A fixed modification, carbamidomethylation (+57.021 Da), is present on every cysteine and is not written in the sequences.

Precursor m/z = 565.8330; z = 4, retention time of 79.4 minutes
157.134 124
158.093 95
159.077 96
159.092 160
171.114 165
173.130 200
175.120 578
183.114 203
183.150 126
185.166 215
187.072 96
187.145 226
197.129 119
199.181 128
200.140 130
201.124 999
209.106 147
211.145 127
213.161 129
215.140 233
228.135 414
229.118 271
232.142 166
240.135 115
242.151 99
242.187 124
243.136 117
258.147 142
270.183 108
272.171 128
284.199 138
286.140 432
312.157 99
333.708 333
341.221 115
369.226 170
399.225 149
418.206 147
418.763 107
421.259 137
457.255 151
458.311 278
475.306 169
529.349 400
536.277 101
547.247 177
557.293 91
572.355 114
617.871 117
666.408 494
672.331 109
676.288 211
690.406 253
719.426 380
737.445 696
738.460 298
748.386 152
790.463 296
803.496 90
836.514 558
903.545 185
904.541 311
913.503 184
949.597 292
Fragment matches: y1 +R (175.120), y4 +GLI (458.311), y5 +A (529.349), y6 +H (666.408), y6²⁺ (333.708), y7 +A (737.445), y7²⁺ (369.226), y8 +V (836.514), y8²⁺ (418.763), y9 +I (949.597), y9²⁺ (475.306), y12²⁺ +DGI (617.871), b2 +LK (242.187), b8 (913.503), b8²⁺ (457.255), y1-NH3 (158.093), AGL internal (242.151), GII internal (284.199), LDG internal (286.140), LDGI internal (399.225), IVAH internal (421.259)
Plausible peptides:
1. LKKLEADDLDGIIVAHAGLIR: firm
Modified residues: none
Theoretical neutral mass: 2259.2951 Da
Precursor error: +3.5 ppm
Explained intensity: 41%
Protein's organism: Kuenenia stuttgartiensis
Order not shown by the fragments: L1-K2, K3-D8, D10-I12, G18-I20

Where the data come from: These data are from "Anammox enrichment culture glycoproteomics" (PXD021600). Species in the dataset: Candidatus Kuenenia stuttgartensis and Candidatus Brocadia sapporoensis. Conditions of this sample: material: enrichment culture biomass. Digestion protease: trypsin. The fragmentation method was HCD, and the measurements were made on Q Exactive.